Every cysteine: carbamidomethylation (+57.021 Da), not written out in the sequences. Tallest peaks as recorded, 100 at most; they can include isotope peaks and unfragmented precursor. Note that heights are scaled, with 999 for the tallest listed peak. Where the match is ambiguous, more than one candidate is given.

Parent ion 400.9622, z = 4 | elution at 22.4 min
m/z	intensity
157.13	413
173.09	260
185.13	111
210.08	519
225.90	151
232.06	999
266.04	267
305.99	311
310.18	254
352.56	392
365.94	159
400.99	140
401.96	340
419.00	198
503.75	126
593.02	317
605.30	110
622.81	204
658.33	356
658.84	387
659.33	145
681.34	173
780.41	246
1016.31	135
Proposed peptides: {"TAIANNHVVSFHYK": 0.90}
Modifications: none
Calculated mass: 1599.8158 Da
Cleavages seen: 6 of 13
Neutral mass: 1599.820 Da
Fragment assignments:
658.84  y11 2+ M+1
658.33  y11 2+
173.09  b2
310.18  y2
780.41  y6
622.81  y10 2+
681.34  y5
659.33  y11 2+ M+2

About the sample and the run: The study profiles lysine acetylation across the proteome of the Acinetobacter baumannii phage vB_AbaM_DLP3. It compares purified phage particles with phage-infected host cells sampled 15 minutes after infection, and tests several protein solubilisation methods (urea, RapiGest, deoxycholate) to improve coverage. The sample was digested using trypsin. Instrument: Q Exactive HF, HCD.